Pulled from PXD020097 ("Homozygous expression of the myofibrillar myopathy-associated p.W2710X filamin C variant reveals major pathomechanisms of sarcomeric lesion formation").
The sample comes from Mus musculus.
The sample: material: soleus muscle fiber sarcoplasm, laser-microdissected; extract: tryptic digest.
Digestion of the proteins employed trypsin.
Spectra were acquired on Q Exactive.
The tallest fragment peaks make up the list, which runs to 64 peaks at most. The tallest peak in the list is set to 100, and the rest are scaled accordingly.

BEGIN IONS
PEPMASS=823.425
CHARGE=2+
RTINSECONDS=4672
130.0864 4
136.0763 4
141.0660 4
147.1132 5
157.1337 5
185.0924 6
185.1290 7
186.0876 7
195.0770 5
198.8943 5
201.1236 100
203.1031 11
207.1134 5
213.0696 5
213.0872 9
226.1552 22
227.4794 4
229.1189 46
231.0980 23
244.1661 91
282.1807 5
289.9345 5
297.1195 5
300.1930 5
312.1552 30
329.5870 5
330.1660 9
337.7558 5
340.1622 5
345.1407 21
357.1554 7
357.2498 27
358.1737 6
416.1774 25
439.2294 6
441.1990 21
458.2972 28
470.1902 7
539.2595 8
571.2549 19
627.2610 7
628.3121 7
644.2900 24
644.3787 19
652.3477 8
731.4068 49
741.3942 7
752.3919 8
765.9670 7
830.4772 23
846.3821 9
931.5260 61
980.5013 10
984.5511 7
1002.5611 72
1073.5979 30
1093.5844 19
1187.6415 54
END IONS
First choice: DITENAATVSWTLPK, probability 99%
Modified residues: none
Calculated monoisotopic mass: 1644.8359 Da
Intensity explained: 80%
Backbone bonds with an ion: 13 of 14
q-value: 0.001
Organism: Mus musculus
Cleavage: one end was not made by the enzyme
Order not shown by the fragments: D1-I2
Fragment ions:
- a2+, 201.1236
- y2+, 244.1661
- y9+, 1002.5611
- y8+, 931.5260
- y11+, 1187.6415
- y6+, 731.4068
- b2+, 229.1189
- b3-H2O+, 312.1552
- y10+, 1073.5979
- y4+, 458.2972
- y3+, 357.2498
- int(TENA), 416.1774
- b6+, 644.2900
- int(TE), 231.0980
- y7+, 830.4772
- y2-H2O+, 226.1552
- b4-H2O+, 441.1990
- int(TEN), 345.1407
- y5+, 644.3787
- int(TE-CO), 203.1031
- int(TE-H2O), 213.0872
- b3+, 330.1660
- y9-H2O+, 984.5511
- int(NA), 186.0876
- b6-NH3+, 627.2610
- int(NAAT), 358.1737
- y1+, 147.1132
- y1-NH3+, 130.0864